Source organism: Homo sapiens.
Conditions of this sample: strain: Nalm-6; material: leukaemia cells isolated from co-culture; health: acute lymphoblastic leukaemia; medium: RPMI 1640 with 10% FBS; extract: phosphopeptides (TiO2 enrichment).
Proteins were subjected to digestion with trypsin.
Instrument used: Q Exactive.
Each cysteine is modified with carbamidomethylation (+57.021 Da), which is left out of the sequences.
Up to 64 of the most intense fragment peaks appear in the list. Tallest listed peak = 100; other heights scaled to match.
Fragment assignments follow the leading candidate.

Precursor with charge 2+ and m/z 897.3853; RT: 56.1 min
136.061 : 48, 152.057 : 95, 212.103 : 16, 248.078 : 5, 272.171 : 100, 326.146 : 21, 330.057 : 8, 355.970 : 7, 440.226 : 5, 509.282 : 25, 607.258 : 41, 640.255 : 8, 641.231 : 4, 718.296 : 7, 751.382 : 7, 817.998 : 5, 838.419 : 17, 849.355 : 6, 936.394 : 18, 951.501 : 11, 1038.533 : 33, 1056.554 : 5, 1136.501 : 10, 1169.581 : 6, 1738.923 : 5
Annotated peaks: 272.171 [y2 +PR], 607.258 [y5 +PGT[Phospho]], 849.355 [y7 +NQ], 936.394 [y8 +S], 1136.501 [y10 +SL], 509.282 [y5-98], 718.296 [y6-17], 751.382 [y7-98], 838.419 [y8-98], 951.501 [y9-98], 1038.533 [y10-98], 1169.581 [y11-98], 640.255 [b6-18], 641.231 [b6-17], 212.103 [int PN], 326.146 [int PNN]
Candidate peptides:
* NSPNNMSLSNQPGT[Phospho]PR, 0.90
Mass error: -0.2 ppm
Matched intensity: 64%
Cleavages seen: 5 of 15
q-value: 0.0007
Order not fixed by the main ion series: N1-M6, S7-L8, N10-Q11, P12-T14, P15-R16